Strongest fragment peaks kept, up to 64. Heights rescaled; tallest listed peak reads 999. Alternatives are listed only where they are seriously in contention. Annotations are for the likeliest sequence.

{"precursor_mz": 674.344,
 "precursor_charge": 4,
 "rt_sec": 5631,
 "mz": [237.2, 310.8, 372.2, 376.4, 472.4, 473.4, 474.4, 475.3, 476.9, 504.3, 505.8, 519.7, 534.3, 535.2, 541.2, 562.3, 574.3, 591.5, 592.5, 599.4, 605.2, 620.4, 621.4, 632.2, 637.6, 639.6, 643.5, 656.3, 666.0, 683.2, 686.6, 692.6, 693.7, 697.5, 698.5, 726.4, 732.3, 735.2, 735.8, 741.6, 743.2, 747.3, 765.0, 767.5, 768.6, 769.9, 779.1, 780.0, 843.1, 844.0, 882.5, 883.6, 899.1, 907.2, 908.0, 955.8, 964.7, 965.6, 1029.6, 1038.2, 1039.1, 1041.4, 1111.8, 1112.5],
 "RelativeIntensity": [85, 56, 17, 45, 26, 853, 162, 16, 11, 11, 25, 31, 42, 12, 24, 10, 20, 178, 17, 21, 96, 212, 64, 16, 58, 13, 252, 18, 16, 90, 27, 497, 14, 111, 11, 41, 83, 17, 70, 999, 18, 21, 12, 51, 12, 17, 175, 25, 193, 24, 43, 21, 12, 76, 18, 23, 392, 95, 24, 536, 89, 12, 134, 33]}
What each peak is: 376.4 = y1; 473.4 = y2; 237.2 = y2 2+; 620.4 = y3; 310.8 = y3 2+; 767.5 = y4; 882.5 = y5; 505.8 = y6 2+; 534.3 = b8 2+; 591.5 = b9 2+; 697.5 = b11 2+; 779.1 = b12 2+; 843.1 = b13 2+; 907.2 = b14 2+; 964.7 = b15 2+; 1038.2 = b16 2+; 1111.8 = b17 2+; 474.4 = y2 M+1; 768.6 = y4 M+1; 883.6 = y5 M+1
Call: (+229.16)-GSHQISLDNPDYQQDFFPK(+229.16) (99%)
PTMs: a TMT 6/10/11-plex tag on the N-terminus and a TMT 6/10/11-plex tag on K19 | Chemical formula: C116[13C]8H182N28[15N]2O37 | Calculated monoisotopic mass: 2693.3491 Da | Cleavages seen: 10 of 18 | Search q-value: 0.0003 | Protein: Epidermal growth factor receptor (EGFR, P00533) | Protein positions: 1161-1179 | Species: Homo sapiens | Precursor neutral mass: 2693.347 Da

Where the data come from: The material is from Homo sapiens. The sample: fraction: 2. The protein sample was treated with trypsin for digestion. Acquired on Orbitrap Fusion Lumos with CID. The fragment scans are low resolution (about ±0.5 m/z).